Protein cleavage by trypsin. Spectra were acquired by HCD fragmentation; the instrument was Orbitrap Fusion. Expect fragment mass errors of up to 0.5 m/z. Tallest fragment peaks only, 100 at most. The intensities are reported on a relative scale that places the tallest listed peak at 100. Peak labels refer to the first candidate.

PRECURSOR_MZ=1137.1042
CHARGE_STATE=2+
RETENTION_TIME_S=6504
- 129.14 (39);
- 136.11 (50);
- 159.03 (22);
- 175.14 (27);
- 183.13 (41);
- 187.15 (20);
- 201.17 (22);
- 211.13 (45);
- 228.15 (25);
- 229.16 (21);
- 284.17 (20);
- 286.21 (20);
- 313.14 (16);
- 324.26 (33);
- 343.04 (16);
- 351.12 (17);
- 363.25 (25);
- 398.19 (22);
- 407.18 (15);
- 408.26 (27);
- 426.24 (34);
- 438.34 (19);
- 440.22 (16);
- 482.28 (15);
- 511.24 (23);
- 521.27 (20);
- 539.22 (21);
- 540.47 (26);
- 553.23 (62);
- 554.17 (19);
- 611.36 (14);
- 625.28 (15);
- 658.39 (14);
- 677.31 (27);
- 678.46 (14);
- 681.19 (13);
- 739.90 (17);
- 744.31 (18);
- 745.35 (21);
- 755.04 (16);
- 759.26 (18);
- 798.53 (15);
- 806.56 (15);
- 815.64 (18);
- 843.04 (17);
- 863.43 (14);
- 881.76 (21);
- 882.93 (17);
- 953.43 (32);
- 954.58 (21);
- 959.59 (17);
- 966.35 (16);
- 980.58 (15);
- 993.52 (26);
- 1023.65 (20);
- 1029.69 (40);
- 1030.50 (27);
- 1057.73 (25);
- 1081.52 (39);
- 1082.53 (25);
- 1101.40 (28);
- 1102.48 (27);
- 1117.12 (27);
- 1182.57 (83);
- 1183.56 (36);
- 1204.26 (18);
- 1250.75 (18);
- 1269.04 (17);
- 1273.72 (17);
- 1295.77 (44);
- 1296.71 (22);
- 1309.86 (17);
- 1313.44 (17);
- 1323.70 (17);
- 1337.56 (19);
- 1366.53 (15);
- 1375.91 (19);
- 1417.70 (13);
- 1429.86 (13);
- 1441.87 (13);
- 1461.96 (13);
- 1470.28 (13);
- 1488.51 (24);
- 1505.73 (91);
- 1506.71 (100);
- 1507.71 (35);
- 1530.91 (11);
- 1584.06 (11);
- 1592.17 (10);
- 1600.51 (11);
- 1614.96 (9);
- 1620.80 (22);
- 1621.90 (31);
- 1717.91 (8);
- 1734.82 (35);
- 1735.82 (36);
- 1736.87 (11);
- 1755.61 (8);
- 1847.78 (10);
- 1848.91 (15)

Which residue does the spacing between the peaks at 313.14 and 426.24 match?
Delta = 113.10; match: leucine or isoleucine (L/I) (residue mass 113.08).

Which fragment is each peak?
y13 M+1 at 1506.71; y13 at 1505.73; y10 at 1182.57; imm(Y) at 136.11; y11 at 1295.77; y18^2 at 1029.69; y9 at 1081.52; y10 M+1 at 1183.56; y15 M+1 at 1735.82; y15 at 1734.82; b5 at 426.24; y8 at 953.43; y1 at 175.14; y6 at 677.31; b5-H2O at 408.26; y9 M+1 at 1082.53; y3 at 363.25; a6 at 511.24; y14 at 1620.80; a5 at 398.19; y11 M+1 at 1296.71; b6 at 539.22; y8 M+1 at 954.58; b6-H2O at 521.27; b4 at 313.14; a7 at 625.28; y6 M+1 at 678.46

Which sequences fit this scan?
GSAPLINDPLLTQYINSLGMR
Chance of being right: 99%
Other candidates: none close

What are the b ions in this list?
b4, b5 and b6.

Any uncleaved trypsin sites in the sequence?
No site was missed.